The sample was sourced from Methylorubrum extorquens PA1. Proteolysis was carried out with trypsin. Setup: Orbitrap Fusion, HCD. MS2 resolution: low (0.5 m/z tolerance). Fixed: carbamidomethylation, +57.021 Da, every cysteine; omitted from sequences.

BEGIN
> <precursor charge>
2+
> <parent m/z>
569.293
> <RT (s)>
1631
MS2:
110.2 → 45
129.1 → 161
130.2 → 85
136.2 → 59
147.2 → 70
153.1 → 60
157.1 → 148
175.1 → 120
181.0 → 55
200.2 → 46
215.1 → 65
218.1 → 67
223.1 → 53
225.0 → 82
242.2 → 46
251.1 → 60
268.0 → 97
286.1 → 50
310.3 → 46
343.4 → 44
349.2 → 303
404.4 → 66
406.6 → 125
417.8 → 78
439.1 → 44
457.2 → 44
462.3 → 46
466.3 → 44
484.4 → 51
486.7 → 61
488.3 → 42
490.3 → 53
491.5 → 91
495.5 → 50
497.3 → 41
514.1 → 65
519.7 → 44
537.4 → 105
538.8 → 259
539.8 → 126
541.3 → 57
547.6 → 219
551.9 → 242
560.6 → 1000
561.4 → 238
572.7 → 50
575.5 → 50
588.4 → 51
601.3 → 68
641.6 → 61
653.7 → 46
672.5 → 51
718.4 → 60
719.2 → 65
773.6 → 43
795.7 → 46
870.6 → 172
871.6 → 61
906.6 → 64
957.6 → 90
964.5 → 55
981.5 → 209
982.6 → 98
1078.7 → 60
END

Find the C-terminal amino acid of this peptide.
R = arginine.

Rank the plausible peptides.
- RPAFEAYAGR - 99%

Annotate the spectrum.
a1 (129.1) | imm Y (136.2) | y1-18 (157.1) | y1 (175.1) | y2-17 (215.1) | y3-17 (286.1) | y4 (466.3) | y9(2+) (491.5) | y5 (537.4) | parent-18(2+) (560.6) | b5 (601.3) | b6 (672.5) | b8 (906.6) | y9-17 (964.5) | y9 (981.5) | y9 M+1 (982.6)

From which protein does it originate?
Glutathione S-transferase (BK022_04135, A0A1S1P8V9), residues 179 to 188 (shared; other genes: 2).